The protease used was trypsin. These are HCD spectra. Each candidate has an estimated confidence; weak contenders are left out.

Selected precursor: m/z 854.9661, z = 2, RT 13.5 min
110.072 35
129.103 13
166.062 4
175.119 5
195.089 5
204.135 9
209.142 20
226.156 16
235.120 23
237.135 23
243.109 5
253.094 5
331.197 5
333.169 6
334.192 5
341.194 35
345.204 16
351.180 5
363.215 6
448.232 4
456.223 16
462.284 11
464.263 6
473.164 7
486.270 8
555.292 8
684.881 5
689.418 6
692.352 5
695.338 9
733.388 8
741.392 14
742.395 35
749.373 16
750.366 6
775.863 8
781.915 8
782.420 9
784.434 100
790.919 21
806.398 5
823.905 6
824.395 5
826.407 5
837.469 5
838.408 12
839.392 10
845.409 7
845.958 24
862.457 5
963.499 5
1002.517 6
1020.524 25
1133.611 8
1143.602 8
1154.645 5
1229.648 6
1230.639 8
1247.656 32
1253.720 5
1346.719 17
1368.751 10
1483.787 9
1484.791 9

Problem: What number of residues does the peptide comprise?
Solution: 16 residues long.

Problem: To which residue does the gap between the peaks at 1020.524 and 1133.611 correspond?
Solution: It works out to 113.087, which fits leucine or isoleucine (L/I) (residue mass 113.084).

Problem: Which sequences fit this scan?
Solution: KPHVNIGTIGHVDHGK
Assignment confidence: 99%

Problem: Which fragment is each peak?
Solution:
- 204.135: y2
- 341.194: y3
- 456.223: y4
- 555.292: y5
- 692.352: y6
- 749.373: y7
- 862.457: y8
- 963.499: y9
- 1020.524: y10
- 1133.611: y11
- 1247.656: y12
- 1346.719: y13
- 1483.787: y14
- 742.395: y14²⁺
- 790.919: y15²⁺
- 226.156: b2
- 363.215: b3
- 462.284: b4
- 689.418: b6
- 1154.645: b11
- 1253.720: b12
- 1368.751: b13
- 684.881: b13²⁺
- 781.915: b15²⁺
- 129.103: y1-H2O
- 1002.517: y10-H2O
- 1229.648: y12-H2O
- 1230.639: y12-NH3
- 733.388: y14-H2O²⁺
- 345.204: b3-H2O
- 845.958: precursor-H2O²⁺
- 195.089: internal GH
- 209.142: internal HV-CO
- 235.120: internal PH
- 237.135: internal HV
- 253.094: internal DH
- 334.192: internal PHV
- 351.180: internal HVN
- 448.232: internal PHVN
- 464.263: internal HVNI
- 110.072: imm(H)
- 782.420: b15²⁺ M+1
- 1484.791: y14 M+1

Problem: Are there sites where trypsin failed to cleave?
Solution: None were missed.

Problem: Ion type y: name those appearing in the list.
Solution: y2, y3, y4, y5, y6, y7, y8, y9, y10, y11, y12, y13, y14 and y15.

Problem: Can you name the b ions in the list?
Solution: b2, b3, b4, b6, b11, b12, b13 and b15.